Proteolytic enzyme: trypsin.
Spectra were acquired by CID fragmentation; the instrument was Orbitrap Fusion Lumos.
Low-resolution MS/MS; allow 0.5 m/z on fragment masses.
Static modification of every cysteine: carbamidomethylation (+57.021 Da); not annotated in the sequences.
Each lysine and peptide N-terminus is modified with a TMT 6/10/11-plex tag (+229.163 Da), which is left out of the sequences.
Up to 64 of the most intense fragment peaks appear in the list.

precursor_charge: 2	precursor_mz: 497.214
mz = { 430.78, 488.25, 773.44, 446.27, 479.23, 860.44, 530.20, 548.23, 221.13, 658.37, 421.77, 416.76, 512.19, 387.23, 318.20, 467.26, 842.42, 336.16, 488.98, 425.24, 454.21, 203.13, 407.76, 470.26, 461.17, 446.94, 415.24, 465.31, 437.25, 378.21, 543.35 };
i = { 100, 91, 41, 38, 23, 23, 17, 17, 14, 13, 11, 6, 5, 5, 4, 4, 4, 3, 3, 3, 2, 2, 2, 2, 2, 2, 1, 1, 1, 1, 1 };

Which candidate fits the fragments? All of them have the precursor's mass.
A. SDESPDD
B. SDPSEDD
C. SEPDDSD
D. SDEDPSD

Answer: C
Ion types: b and y; matched: 1 for A, 3 for B, 8 for C and 4 for D.

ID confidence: confident
Assignments: y2 221.13, y3 336.16, y5 548.23, b2 446.27, b3 543.35, b4 658.37, b5 773.44, b6 860.44, y2-H2O 203.13, y3-H2O 318.20, y5-H2O 530.20, b6-H2O 842.42, precursor-H2O(2+) 488.25